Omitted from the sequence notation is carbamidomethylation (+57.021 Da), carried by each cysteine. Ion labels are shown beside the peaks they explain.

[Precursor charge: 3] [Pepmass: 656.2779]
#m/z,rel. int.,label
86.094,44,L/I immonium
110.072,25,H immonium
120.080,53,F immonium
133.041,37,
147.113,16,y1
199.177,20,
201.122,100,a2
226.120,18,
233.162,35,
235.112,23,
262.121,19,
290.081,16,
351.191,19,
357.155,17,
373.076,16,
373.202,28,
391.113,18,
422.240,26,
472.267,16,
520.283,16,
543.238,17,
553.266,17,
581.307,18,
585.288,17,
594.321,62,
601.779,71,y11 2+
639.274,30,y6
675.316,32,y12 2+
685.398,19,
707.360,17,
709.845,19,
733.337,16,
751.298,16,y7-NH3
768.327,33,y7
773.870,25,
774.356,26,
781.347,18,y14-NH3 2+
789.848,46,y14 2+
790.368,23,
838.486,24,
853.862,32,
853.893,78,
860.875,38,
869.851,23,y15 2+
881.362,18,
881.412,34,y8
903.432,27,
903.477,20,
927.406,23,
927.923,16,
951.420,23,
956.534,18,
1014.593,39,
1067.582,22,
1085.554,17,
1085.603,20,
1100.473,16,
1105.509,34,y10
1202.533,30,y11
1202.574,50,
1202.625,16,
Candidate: DLCNDFPSHLECTSGSK (99%)
Explained intensity: 36%
Bonds covered: 9 of 16
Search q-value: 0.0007
Organism: Homo sapiens
Neutral mass: 1965.812 Da

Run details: Organism: Homo sapiens. The sample: strain: TIG-120; material: dermal fibroblast cells. Enzymatic digestion was performed using trypsin. The mass spectrometer used for acquisition was TripleTOF 5600.